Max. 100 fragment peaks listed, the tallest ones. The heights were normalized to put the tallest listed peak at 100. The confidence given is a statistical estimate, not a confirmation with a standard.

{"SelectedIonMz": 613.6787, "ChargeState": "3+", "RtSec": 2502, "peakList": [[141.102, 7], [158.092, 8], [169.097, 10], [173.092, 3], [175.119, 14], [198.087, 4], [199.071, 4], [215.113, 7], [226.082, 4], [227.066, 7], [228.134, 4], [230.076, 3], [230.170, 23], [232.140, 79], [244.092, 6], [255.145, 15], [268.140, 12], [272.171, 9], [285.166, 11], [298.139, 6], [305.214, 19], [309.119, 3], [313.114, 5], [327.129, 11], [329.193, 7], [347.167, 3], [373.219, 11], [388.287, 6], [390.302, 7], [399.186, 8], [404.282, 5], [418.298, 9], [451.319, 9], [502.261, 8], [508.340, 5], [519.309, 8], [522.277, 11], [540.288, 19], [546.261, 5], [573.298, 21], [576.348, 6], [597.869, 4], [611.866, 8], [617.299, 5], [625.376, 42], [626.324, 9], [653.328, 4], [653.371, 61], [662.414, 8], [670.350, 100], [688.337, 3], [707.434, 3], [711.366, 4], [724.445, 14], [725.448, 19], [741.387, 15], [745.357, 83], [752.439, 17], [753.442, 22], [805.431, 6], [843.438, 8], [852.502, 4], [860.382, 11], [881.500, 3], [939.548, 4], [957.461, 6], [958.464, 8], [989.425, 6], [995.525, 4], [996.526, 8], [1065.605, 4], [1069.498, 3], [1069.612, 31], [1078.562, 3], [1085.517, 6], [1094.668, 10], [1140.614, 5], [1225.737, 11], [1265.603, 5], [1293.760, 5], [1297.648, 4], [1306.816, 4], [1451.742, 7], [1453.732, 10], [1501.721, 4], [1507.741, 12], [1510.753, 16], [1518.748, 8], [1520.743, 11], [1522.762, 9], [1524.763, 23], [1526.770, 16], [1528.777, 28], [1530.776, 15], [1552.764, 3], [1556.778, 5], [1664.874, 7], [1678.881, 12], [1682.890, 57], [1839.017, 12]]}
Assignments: 175.119 [y1 +R]; 232.140 [y2 +G]; 347.167 [y3 +D]; 546.261 [y5 +AQ]; 617.299 [y6 +A]; 688.337 [y7 +A]; 745.357 [y8 +G]; 860.382 [y9 +D]; 989.425 [y10 +E]; 711.366 [y11^2+ +K[+304.2071]]; 418.298 [b1 +[+304.2071]-I]; 1094.668 [b4 +K[+304.2071]ED]; 576.348 [b5^2+ +G]; 611.866 [b6^2+ +A]; 1293.760 [b7 +A]; 158.092 [y1-17]; 215.113 [y2-17]; 390.302 [a1]; 1839.017 [precursor]; 244.092 [int(DGA)]; 305.214 [whole tag]
Hits: {"[+304.2071]-IK[+304.2071]EDGAAAQDGR": "99%"}
PTMs: a TMTpro tag on the N-terminus and a TMTpro tag on K2 | Monoisotopic mass: 1838.0143 Da | Explained intensity: 25% | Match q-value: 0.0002 | Measured neutral mass: 1838.014 Da | Residues the ladder does not order: A8-Q9

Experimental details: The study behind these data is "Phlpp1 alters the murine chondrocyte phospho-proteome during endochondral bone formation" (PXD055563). Sample species: Mus musculus. Experimental condition: material: chondrocytes; extract: total protein (unenriched); fraction: 03. The digesting enzyme was trypsin. Acquisition was done on Orbitrap Fusion Lumos.